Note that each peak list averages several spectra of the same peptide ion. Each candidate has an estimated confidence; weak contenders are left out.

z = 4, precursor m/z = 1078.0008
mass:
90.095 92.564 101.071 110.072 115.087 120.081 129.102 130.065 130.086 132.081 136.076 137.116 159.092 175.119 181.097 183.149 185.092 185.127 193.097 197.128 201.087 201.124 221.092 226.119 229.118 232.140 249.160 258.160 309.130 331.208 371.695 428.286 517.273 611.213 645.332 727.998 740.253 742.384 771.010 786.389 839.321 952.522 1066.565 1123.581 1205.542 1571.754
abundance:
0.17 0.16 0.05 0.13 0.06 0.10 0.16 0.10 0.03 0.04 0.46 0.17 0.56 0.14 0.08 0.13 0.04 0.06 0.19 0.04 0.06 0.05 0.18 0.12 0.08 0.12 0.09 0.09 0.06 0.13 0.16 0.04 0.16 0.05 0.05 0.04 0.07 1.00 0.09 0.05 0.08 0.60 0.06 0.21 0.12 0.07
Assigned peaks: 101.071 immonium Q | 110.072 immonium H | 136.076 immonium Y | 159.092 immonium W | 175.119 y1 | 193.097 internal GY-CO | 201.087 internal AE | 201.124 a2 | 221.092 internal GY | 226.119 internal PQ | 229.118 b2 | 232.140 y2 | 331.208 y3 | 371.695 y7(2+) | 517.273 y5 | 645.332 y6 | 742.384 y7 | 786.389 b14(2+) | 952.522 y9 | 1066.565 y10 | 1123.581 y11
Possible sequences:
* LDDSAEKIIHTQGYPMC(cam)PDDEVWVADAEGNPLPQGEVGR (confidence 0.90)
Modifications: carbamidomethylation on C17
Molecular formula: C185H282N50O65S2
Share of listed intensity explained: 68%
Taxon: Escherichia coli
Order not fixed by the main ion series: L1-D2, D3-Y14, P15-E28, P31-L32, G35-E36

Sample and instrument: Sample origin: Escherichia coli. Fragmentation technique: HCD.